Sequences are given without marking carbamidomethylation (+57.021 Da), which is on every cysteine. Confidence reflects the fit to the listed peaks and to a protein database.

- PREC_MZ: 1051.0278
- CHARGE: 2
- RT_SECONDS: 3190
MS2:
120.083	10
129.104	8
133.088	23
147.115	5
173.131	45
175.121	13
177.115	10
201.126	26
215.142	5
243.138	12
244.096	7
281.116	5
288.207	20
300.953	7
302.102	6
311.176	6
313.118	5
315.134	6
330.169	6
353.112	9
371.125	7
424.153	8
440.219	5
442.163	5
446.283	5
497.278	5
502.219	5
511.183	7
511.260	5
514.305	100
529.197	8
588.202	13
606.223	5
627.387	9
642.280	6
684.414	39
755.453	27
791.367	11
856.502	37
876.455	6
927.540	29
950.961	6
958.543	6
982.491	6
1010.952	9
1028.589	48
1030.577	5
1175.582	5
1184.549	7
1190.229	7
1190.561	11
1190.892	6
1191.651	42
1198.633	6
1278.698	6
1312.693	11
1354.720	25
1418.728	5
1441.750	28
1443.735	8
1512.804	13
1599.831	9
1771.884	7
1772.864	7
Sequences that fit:
- SIEN[Deamidated]GSASYYTATAGLPELR | 98%
Molecular formula: C91H141N23O34 | Mass error: +19.0 ppm | Explained intensity: 66% | Backbone bonds with an ion: 16 of 19 | Species: Carnobacterium maltaromaticum | Precursor neutral mass: 2100.041 Da
Annotation:
  514.305 y4
  1028.589 y10
  173.131 a2
  1191.651 y11
  684.414 y6
  856.502 y8
  927.540 y9
  1441.750 y13
  755.453 y7
  201.126 b2
  1354.720 y12
  288.207 y2
  1512.804 y14
  175.121 y1
  243.138 int(IE)
  627.387 y5
  1599.831 y15
  1771.884 y17
  302.102 int(EN[Deamidated]G)
  950.961 y18^2
  330.169 b3
  642.280 b7-H2O
  497.278 y4-NH3
  502.219 b5
  215.142 int(IE-CO)

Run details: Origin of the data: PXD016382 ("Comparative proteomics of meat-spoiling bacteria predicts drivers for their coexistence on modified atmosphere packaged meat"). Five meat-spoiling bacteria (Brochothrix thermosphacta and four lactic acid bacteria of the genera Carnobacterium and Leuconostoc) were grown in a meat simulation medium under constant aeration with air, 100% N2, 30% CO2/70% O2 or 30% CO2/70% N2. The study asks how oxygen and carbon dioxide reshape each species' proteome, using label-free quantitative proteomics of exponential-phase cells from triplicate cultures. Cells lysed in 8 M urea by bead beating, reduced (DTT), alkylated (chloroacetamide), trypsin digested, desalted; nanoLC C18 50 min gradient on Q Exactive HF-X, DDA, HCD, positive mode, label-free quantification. The sample: material: bacterial cells; medium: meat simulation medium; time: exponential growth phase. Digestion was done with trypsin. Instrument = Q Exactive HF-X; fragmentation = HCD.